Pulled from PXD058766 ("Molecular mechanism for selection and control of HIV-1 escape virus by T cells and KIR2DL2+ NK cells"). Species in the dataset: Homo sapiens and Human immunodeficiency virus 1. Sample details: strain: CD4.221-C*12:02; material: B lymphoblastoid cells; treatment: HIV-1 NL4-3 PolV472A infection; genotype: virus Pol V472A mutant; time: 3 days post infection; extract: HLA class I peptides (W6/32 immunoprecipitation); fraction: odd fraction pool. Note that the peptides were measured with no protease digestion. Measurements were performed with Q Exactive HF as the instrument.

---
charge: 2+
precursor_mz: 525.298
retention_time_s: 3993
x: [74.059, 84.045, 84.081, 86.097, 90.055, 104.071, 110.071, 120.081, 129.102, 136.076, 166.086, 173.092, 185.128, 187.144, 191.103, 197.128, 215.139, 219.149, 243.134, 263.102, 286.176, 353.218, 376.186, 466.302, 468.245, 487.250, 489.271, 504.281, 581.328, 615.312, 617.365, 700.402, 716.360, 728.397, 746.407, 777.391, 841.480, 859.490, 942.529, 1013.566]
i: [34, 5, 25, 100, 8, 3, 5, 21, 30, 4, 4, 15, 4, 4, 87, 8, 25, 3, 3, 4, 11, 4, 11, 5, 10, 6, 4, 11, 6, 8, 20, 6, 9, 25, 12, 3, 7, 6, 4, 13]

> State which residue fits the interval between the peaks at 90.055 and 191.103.
Taking the difference yields 101.048, in agreement with threonine (T), residue mass 101.048.

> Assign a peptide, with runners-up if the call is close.
EIKDFLLTA (confidence 99%)

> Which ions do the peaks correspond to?
immonium L/I 86.10; y2 191.10; immonium T 74.06; a2 215.14; immonium K-NH3 84.08; b6-H2O 728.40; immonium F 120.08; y2-H2O 173.09; b6 746.41; y3-H2O 286.18; int DFL 376.19; int IKDF 504.28; b4-H2O 468.25; b5-H2O 615.31; y1 90.06; b7-H2O 841.48; b7 859.49; immonium E-H2O 84.05; int DF 263.10; int DFLL 489.27; b3-H2O 353.22; b8-H2O 942.53; b2 243.13

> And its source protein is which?
Large ribosomal subunit protein eL38 (RPL38, P63173, Homo sapiens), residues 7 to 15.

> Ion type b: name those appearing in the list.
b2, b6 and b7.

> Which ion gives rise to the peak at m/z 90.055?
Ion y1 is the peak at m/z 90.055: the last residue (A), charge 1+.

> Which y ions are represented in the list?
y1 and y2.